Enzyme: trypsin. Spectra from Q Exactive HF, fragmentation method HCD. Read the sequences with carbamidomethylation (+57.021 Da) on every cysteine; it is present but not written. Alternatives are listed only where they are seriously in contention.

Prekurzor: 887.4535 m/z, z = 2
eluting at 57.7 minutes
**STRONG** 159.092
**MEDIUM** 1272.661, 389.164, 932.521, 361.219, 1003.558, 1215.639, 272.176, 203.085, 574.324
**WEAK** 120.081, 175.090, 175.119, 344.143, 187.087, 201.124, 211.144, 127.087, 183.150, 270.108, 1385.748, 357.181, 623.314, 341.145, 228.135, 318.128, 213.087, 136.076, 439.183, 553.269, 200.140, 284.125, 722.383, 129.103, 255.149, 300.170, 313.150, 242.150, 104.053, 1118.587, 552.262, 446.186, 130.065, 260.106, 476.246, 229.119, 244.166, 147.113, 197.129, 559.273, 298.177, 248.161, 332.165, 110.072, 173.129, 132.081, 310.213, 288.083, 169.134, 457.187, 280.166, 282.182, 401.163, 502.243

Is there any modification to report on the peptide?
The answer is no.

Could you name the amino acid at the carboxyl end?
Arginine [R].

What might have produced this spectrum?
{"AMWIGPDAPIVFDSVR": "99%"}

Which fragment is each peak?
104.05 [immonium M] | 120.08 [immonium F] | 159.09 [immonium W] | 175.09 [a2+] | 175.12 [y1+] | 183.15 [internal-PI-CO] | 203.09 [b2+] | 211.14 [internal-PI] | 213.09 [internal-PD] | 270.11 [internal-GPD] | 272.18 [internal-WI-CO] | 282.18 [internal-API] | 284.13 [internal-PDA] | 300.17 [internal-WI] | 310.21 [internal-PIV] | 318.13 [internal-MW] | 341.15 [internal-GPDA] | 361.22 [y3+] | 389.16 [b3+] | 476.25 [y4+] | 502.24 [b4+] | 559.27 [b5+] | 623.31 [y5+] | 722.38 [y6+] | 932.52 [y8+] | 1003.56 [y9+] | 1118.59 [y10+] | 1215.64 [y11+] | 1272.66 [y12+] | 1385.75 [y13+]